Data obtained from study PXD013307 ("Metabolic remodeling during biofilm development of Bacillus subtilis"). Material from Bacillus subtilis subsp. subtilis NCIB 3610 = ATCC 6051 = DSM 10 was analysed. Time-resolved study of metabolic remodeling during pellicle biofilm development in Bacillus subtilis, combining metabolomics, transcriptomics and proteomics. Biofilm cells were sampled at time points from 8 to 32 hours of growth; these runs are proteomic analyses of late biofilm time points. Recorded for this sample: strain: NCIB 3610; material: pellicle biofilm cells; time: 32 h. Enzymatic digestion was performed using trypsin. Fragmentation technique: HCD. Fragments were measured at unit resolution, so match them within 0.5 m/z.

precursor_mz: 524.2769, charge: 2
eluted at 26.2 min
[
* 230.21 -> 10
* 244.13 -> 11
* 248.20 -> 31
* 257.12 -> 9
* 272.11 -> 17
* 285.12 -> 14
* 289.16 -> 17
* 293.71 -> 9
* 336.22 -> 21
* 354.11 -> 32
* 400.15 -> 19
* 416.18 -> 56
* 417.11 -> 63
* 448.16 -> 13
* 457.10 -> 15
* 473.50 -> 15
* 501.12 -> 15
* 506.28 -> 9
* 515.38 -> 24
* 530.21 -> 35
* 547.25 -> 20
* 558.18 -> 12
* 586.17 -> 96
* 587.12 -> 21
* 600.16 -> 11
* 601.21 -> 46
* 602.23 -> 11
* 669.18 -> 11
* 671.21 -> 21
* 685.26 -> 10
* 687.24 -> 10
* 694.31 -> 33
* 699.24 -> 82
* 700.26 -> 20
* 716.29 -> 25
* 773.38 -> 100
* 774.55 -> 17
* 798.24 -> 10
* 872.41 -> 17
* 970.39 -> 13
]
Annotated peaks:
mz,ion
416.18,y7 2+
530.21,y5-NH3
694.31,y6
354.11,b3
248.20,y2
515.38,p-H2O 2+
547.25,y5
501.12,b4
448.16,y4
669.18,b6-H2O
600.16,b5
687.24,b6
Top hit: TDHFVSLTK
Probability correct: 0.99
Modified residues: none | Calculated mass: 1046.5397 Da | Matched intensity: 28% | Bond coverage: 6 of 8 | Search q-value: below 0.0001 | Observed mass: 1046.539 Da | Order taken from the database: T1-D2, T8-K9